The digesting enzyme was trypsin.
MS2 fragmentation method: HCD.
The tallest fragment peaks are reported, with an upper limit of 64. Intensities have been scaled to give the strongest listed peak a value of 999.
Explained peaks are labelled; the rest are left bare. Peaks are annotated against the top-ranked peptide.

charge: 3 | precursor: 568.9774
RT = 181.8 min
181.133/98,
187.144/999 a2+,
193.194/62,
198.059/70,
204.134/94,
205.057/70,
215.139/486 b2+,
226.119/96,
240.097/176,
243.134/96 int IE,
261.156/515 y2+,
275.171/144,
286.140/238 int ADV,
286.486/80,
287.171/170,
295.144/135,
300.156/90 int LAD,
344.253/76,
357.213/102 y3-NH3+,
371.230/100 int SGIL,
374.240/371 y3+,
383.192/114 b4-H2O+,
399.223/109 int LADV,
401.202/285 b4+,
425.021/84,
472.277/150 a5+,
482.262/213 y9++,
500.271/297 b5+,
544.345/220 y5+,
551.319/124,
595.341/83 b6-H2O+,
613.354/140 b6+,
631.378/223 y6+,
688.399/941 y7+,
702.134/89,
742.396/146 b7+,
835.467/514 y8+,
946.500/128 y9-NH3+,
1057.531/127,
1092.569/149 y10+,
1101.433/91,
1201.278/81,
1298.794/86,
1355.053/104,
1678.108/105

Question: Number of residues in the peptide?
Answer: The peptide is 16 residues long.

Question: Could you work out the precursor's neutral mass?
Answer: 1703.910 Da, i.e. (m/z − 1.00728) × 3.

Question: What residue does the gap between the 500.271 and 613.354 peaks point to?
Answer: The match is leucine or isoleucine (L/I): gap 113.083, residue mass 113.084.

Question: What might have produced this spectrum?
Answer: TLADVIEQFGSGILNK - almost certain

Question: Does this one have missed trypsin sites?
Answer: The peptide contains none.

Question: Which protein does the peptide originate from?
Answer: Dinitrogenase iron-molybdenum cofactor biosynthesis domain-containing protein (CT1276, Q8KCY1), residues 94 to 109.

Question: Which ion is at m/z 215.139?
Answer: The ion observed at m/z 215.139 is b2+. It represents the first 2 residues (TL), charge 1+.